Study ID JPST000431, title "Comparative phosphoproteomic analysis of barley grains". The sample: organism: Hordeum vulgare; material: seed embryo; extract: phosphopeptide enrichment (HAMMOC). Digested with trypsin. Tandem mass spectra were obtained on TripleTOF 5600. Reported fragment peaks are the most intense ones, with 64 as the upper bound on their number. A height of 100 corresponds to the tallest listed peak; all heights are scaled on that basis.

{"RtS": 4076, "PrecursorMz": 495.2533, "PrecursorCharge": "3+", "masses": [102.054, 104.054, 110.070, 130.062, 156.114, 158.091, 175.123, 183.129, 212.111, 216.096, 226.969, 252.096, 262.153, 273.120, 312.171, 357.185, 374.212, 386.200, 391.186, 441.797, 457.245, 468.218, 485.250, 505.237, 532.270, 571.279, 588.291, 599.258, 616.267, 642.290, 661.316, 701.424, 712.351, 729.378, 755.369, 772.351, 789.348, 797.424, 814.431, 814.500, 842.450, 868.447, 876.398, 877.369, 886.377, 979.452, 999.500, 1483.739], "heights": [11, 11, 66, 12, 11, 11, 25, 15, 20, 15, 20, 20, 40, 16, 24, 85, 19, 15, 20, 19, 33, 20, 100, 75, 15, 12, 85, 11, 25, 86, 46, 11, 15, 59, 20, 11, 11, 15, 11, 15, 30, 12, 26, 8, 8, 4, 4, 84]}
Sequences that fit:
- RAEQMLIHNESR (very strong)
Elemental formula: C60H102N22O20S
Monoisotopic mass: 1482.7361 Da
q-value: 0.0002
Neutral mass: 1482.738 Da
Order not shown by the fragments: R1-E3, S11-R12
Peak assignments: y2+ = 262.153 | y3+ = 391.186 | y4+ = 505.237 | y5+ = 642.290 | y6+ = 755.369 | y7+ = 868.447 | y8+ = 999.500 | b3+ = 357.185 | b4+ = 485.250 | b6+ = 729.378 | b7+ = 842.450 | y1-NH3+ = 158.091 | b4-NH3+ = 468.218 | b5-NH3+ = 599.258 | b6-NH3+ = 712.351 | parent+ = 1483.739 | imm E = 102.054 | imm M = 104.054 | imm H = 110.070